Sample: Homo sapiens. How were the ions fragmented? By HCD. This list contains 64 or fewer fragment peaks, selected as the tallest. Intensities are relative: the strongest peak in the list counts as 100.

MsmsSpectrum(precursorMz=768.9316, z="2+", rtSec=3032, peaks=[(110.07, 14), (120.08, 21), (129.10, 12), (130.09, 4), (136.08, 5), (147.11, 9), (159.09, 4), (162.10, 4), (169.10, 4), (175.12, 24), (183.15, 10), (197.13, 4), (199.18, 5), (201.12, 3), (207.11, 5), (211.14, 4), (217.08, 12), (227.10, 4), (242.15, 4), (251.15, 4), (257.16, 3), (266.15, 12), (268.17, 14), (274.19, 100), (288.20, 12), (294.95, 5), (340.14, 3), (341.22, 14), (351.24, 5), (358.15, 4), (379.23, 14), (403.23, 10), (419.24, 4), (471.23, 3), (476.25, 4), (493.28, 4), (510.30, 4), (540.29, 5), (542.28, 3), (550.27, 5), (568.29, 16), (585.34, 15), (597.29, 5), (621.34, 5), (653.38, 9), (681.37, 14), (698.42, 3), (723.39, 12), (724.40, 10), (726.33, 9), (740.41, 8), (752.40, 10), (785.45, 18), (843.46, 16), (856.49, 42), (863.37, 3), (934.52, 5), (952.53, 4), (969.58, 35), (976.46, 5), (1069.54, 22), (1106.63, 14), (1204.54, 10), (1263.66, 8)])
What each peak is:
175.12  y1 +R
274.19  y2 +V
585.34  y5 +PVD
698.42  y6 +L
785.45  y7 +S
856.49  y8 +A
969.58  y9 +L
1106.63  y10 +H
211.14  b2 +PL
268.17  b3 +G
568.29  b5 +YH
681.37  b6 +L
752.40  b7 +A
952.53  b9 +SL
1263.66  b12 +PVD
257.16  y2-17
550.27  b5-18
934.52  b9-18
183.15  a2
540.29  a5
653.38  a6
197.13  internal-PV
201.12  internal-SL
251.15  internal-HL
358.15  internal-GYH
110.07  immonium H
136.08  immonium Y
Ranking:
* PLGYHLASLPVDVR	very strong, 99%
Modified residues: none | Monoisotopic mass: 1535.8460 Da | Precursor error: +1.7 ppm | Explained intensity: 58% | Cleavages seen: 10 of 13 | Taxon: Homo sapiens